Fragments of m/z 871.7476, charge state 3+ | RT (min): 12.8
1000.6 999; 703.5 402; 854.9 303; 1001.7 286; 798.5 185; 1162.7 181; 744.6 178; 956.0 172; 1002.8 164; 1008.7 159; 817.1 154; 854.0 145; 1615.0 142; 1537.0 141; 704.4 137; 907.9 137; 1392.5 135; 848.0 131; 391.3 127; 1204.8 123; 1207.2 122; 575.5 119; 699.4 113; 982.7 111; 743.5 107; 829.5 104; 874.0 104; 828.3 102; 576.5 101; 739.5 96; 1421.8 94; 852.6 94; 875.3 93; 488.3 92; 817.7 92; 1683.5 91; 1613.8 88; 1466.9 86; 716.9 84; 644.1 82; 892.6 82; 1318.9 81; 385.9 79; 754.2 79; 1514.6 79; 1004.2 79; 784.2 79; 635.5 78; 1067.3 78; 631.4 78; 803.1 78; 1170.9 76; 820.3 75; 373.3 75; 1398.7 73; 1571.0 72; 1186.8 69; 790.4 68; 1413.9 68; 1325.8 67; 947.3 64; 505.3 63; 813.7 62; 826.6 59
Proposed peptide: TTSPATDAGHVQ[Deamidated]ETSEPSLQALESR (confidence 0.60)
Precursor neutral mass: 2612.221 Da
Ion assignments: 391.3 is y3, 575.5 is y5, 703.5 is y6, 1000.6 is y9, 1162.7 is y22++, 699.4 is b14++, 1613.8 is b16, 956.0 is b19++, 982.7 is y9-H2O, 798.5 is y7-H2O or b16-H2O++, 704.4 is y6 iso1, 1001.7 is y9 iso1

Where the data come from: Enzymatic digestion was performed using trypsin. The instrument used was LTQ Orbitrap Elite. Fragment tolerance: 0.5 m/z.